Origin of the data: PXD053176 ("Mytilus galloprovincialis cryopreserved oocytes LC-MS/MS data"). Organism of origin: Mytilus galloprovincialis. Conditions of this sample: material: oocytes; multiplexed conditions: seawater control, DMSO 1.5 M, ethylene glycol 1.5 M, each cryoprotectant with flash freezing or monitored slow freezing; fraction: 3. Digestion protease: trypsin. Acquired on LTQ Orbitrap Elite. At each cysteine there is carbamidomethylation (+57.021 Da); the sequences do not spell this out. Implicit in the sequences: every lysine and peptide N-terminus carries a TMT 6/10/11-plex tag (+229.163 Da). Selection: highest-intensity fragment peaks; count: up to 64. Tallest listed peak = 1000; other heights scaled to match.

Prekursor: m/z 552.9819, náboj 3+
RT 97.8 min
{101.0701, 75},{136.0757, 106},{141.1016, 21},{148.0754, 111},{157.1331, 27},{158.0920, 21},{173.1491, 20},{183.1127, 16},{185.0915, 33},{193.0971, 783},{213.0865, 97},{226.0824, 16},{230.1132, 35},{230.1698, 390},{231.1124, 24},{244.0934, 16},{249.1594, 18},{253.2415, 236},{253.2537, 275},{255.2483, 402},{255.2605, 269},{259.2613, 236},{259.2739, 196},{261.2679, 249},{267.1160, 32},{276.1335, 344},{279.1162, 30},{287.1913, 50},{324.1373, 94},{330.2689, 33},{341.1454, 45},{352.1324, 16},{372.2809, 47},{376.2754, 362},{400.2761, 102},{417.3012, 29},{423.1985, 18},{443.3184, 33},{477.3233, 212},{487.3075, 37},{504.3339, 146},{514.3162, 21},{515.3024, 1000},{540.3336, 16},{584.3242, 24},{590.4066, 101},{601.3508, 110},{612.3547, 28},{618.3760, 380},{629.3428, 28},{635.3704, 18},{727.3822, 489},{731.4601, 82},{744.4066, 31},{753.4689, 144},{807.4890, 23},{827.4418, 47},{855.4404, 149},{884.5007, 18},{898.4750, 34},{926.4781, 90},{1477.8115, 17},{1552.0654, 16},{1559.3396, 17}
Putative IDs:
1) GIDPDQAINQK [99%]
Elemental formula: C66[13C]8H123N17[15N]2O23
Calculated mass: 1655.9248 Da
Error: -0.6 ppm
Explained intensity: 44%
Bonds covered: 10 of 10
From protein: Peroxisomal multifunctional enzyme type 2 (MGAL_10B024221, A0A8B6HP91)
Protein's organism: Mytilus galloprovincialis
Precursor neutral mass: 1655.924 Da
Order not shown by the fragments: none
Peak labels:
{101.0701, 75} "Q immonium",{136.0757, 106} "?",{141.1016, 21} "?",{148.0754, 111} "?",{157.1331, 27} "?",{158.0920, 21} "?",{173.1491, 20} "?",{183.1127, 16} "?",{185.0915, 33} "?",{193.0971, 783} "?",{213.0865, 97} "?",{226.0824, 16} "?",{230.1132, 35} "?",{230.1698, 390} "tag ion",{231.1124, 24} "?",{244.0934, 16} "?",{249.1594, 18} "?",{253.2415, 236} "?",{253.2537, 275} "?",{255.2483, 402} "?",{255.2605, 269} "?",{259.2613, 236} "?",{259.2739, 196} "?",{261.2679, 249} "?",{267.1160, 32} "?",{276.1335, 344} "?",{279.1162, 30} "?",{287.1913, 50} "b1",{324.1373, 94} "?",{330.2689, 33} "?",{341.1454, 45} "internal PDQ",{352.1324, 16} "?",{372.2809, 47} "a2",{376.2754, 362} "y1",{400.2761, 102} "b2",{417.3012, 29} "?",{423.1985, 18} "?",{443.3184, 33} "?",{477.3233, 212} "?",{487.3075, 37} "a3",{504.3339, 146} "y2",{514.3162, 21} "?",{515.3024, 1000} "b3",{540.3336, 16} "?",{584.3242, 24} "?",{590.4066, 101} "?",{601.3508, 110} "y3-17",{612.3547, 28} "b4",{618.3760, 380} "y3",{629.3428, 28} "?",{635.3704, 18} "?",{727.3822, 489} "b5",{731.4601, 82} "y4",{744.4066, 31} "?",{753.4689, 144} "?",{807.4890, 23} "?",{827.4418, 47} "a6",{855.4404, 149} "b6",{884.5007, 18} "?",{898.4750, 34} "?",{926.4781, 90} "b7",{1477.8115, 17} "?",{1552.0654, 16} "?",{1559.3396, 17} "?"